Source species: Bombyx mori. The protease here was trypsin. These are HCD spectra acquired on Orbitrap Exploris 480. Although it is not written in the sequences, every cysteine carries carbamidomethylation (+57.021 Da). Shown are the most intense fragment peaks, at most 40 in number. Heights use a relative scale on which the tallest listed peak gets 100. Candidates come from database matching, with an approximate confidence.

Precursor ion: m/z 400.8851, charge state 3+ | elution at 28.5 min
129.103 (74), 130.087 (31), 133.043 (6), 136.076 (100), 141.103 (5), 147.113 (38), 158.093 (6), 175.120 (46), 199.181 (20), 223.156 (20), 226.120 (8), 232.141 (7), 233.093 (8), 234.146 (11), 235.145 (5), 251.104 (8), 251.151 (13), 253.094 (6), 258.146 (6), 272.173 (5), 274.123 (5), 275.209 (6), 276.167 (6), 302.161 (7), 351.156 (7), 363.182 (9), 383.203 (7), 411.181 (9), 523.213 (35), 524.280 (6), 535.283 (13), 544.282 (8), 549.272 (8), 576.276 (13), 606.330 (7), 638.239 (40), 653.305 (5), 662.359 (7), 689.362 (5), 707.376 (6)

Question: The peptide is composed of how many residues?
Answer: Number of residues: 11.

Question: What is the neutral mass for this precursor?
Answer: Neutral mass: 1199.633 Da; formula: (m/z − 1.00728) × 3.

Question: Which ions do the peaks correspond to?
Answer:
129.103 → y1-H2O
147.113 → y1
130.087 → y1-NH3
234.146 → y2
544.282 → y10++
606.330 → y6
707.376 → y7
689.362 → y7-H2O

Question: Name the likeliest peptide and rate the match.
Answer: IKDHTAGPFSK, secure, 99%

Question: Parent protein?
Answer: Glycogen debranching enzyme (A0A8R2R4E8), residues 859 to 869 (shared; other genes: 1).

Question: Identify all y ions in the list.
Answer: y1, y2, y6, y7 and y10.

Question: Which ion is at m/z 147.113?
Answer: At m/z 147.113 the ion is y1, which denotes the last residue (K), charge 1+.

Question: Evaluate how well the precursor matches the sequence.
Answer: Error +3.0 ppm vs. calculated m/z 400.8839.